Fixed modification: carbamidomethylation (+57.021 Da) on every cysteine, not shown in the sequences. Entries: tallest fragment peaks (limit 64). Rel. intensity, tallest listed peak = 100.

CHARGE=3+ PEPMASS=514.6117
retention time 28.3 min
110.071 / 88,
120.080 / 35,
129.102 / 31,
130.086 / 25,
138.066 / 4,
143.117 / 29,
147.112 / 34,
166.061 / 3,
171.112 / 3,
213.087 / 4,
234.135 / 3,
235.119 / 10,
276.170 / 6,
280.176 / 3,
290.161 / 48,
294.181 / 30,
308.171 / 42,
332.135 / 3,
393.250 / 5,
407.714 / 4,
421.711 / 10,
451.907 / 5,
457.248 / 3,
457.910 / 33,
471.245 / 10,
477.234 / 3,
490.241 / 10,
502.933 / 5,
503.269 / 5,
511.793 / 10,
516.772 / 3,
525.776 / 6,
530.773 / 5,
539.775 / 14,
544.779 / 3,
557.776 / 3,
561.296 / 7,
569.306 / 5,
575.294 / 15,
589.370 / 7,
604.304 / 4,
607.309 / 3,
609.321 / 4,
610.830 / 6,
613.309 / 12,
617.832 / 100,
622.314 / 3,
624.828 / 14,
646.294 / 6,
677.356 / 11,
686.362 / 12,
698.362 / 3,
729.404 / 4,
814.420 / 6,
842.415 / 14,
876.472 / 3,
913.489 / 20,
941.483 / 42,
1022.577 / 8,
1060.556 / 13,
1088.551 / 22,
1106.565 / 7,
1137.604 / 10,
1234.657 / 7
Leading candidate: GIHPDNYRPVVFK
Posterior probability: 0.99
PTMs: none
Theoretical neutral mass: 1540.8150 Da
Mass error: -1.2 ppm
Matched intensity: 71%
Peak identities:
110.071 / 88 Imm-H,
120.080 / 35 Imm-F,
129.102 / 31 y1-H2O,
130.086 / 25 y1-NH3,
138.066 / 4 unassigned,
143.117 / 29 a2,
147.112 / 34 y1,
166.061 / 3 unassigned,
171.112 / 3 b2,
213.087 / 4 internal PD,
234.135 / 3 unassigned,
235.119 / 10 internal HP,
276.170 / 6 y2-H2O,
280.176 / 3 a3,
290.161 / 48 b3-H2O,
294.181 / 30 y2,
308.171 / 42 b3,
332.135 / 3 unassigned,
393.250 / 5 y3,
407.714 / 4 unassigned,
421.711 / 10 unassigned,
451.907 / 5 unassigned,
457.248 / 3 unassigned,
457.910 / 33 y11+++,
471.245 / 10 unassigned,
477.234 / 3 b8++,
490.241 / 10 unassigned,
502.933 / 5 unassigned,
503.269 / 5 unassigned,
511.793 / 10 y8++,
516.772 / 3 unassigned,
525.776 / 6 unassigned,
530.773 / 5 unassigned,
539.775 / 14 unassigned,
544.779 / 3 unassigned,
557.776 / 3 unassigned,
561.296 / 7 unassigned,
569.306 / 5 y9++,
575.294 / 15 b10++,
589.370 / 7 y5,
604.304 / 4 unassigned,
607.309 / 3 unassigned,
609.321 / 4 y10-NH3++,
610.830 / 6 unassigned,
613.309 / 12 unassigned,
617.832 / 100 y10++,
622.314 / 3 unassigned,
624.828 / 14 b11++,
646.294 / 6 internal PDNYR,
677.356 / 11 y11-H2O++,
686.362 / 12 y11++,
698.362 / 3 b12++,
729.404 / 4 unassigned,
814.420 / 6 unassigned,
842.415 / 14 unassigned,
876.472 / 3 unassigned,
913.489 / 20 unassigned,
941.483 / 42 unassigned,
1022.577 / 8 y8,
1060.556 / 13 unassigned,
1088.551 / 22 unassigned,
1106.565 / 7 unassigned,
1137.604 / 10 y9,
1234.657 / 7 y10

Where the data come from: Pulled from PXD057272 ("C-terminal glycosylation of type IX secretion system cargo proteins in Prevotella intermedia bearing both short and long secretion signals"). Species: Prevotella intermedia ATCC 25611 = DSM 20706. The sample: strain: ATCC 25611; medium: brain-heart infusion and tryptic soy broth with hemin, vitamin K and cysteine; time: 24 h growth. The protease here was trypsin. Spectra were acquired on Orbitrap Fusion Lumos.